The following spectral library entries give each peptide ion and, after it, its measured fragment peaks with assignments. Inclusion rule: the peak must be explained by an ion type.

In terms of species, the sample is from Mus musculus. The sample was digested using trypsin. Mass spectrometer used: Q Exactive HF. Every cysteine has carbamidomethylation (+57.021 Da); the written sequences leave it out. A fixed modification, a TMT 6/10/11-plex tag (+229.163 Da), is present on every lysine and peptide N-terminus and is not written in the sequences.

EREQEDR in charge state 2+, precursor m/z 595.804
[157.108, 50] y1-H2O
[158.093, 179] y1-NH3
[175.119, 1000] y1
[230.170, 326] intact tag
[273.119, 68] y2-NH3
[290.146, 370] y2
[331.217, 62] a1
[359.213, 119] b1
[451.231, 22] b5(2+)
[498.287, 63] b2-NH3
[508.746, 141] b6(2+)
[515.314, 62] b2
[547.247, 59] y4
[586.796, 138] parent-H2O(2+)
[587.288, 274] parent-NH3(2+)
[627.330, 107] b3-NH3
[644.356, 54] b3
[658.280, 70] y5-H2O
[676.290, 59] y5
[755.388, 94] b4-NH3
[873.463, 118] a5
[884.430, 54] b5-NH3
[901.458, 102] b5
[999.456, 73] b6-NH3
[1016.492, 121] b6
ID confidence: 90%

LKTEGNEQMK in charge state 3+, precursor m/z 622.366
[230.170, 1000] intact tag
[315.259, 177] a1
[343.254, 159] b1
[350.760, 31] b2(2+)
[376.275, 251] y1
[401.283, 22] b3(2+)
[465.804, 55] b4(2+)
[494.315, 30] b5(2+)
[507.316, 128] y2
[551.336, 85] b6(2+)
[615.858, 63] b7(2+)
[618.348, 30] y3-NH3
[635.375, 73] y3
[679.887, 78] b8(2+)
[700.511, 22] b2
[746.406, 25] y4-H2O
[761.918, 16] y9(2+)
[764.416, 26] y4
[930.601, 12] b4
[935.481, 66] y6
[1064.522, 17] y7
[1101.666, 21] b6
[1165.571, 31] y8
[1202.714, 20] a7
[1230.709, 19] b7
ID confidence: 99%

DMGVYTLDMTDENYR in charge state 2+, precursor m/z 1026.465
[136.076, 454] imm Y
[158.092, 166] y1-NH3
[175.119, 462] y1
[187.144, 55] internal TL-CO
[189.069, 37] internal MG
[199.071, 43] internal TD-H2O
[215.139, 36] internal TL
[217.082, 107] internal TD
[219.080, 57] internal DM-CO
[226.082, 37] internal EN-H2O
[230.170, 766] intact tag
[244.093, 69] internal EN
[245.077, 62] internal DE
[247.074, 45] internal DM
[247.108, 51] internal YT-H2O
[250.118, 114] internal NY-CO
[265.118, 85] internal YT
[278.113, 48] internal NY
[288.137, 36] internal MGV
[321.155, 193] y2-NH3
[330.111, 48] internal DMT-H2O
[330.165, 80] internal TLD
[338.182, 149] y2
[345.197, 1000] b1
[346.124, 38] internal TDE
[348.122, 81] internal DMT
[359.120, 47] internal DEN
[435.198, 163] y3-NH3
[448.242, 239] a2
[452.225, 308] y3
[476.237, 371] b2
[477.164, 33] internal MTDE
[493.229, 66] internal YTLD
[505.264, 66] a3
[533.259, 930] b3
[563.257, 104] y4-H2O
[564.241, 60] y4-NH3
[581.267, 808] y4
[604.332, 581] a4
[632.327, 657] b4
[679.268, 48] y5-NH3
[696.294, 74] y5
[767.395, 117] a5
[795.391, 378] b5
[797.341, 52] y6
[868.444, 40] a6
[878.427, 164] b6-H2O
[896.438, 182] b6
[910.372, 42] y7-H2O
[928.382, 604] y7
[991.513, 33] b7-H2O
[1009.523, 42] b7
[1043.410, 71] y8
[1124.549, 319] b8
[1156.493, 63] y9
[1255.586, 41] b9
[1257.541, 68] y10
[1420.604, 89] y11
[1471.660, 46] b11
[1576.693, 67] y13
[1707.734, 136] y14
ID confidence: 99%